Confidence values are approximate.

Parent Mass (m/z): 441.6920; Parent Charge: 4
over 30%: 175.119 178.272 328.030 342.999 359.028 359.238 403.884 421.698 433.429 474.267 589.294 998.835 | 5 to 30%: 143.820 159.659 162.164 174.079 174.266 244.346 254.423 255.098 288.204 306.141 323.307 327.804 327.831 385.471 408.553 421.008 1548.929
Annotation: nothing assigned
Proposed peptide: not identified

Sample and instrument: Organisms in this study: Saccharomyces cerevisiae and Homo sapiens. Experimental condition: extract: phosphopeptides (Fe(III)-IMAC enrichment). Recorded on Orbitrap Fusion Lumos.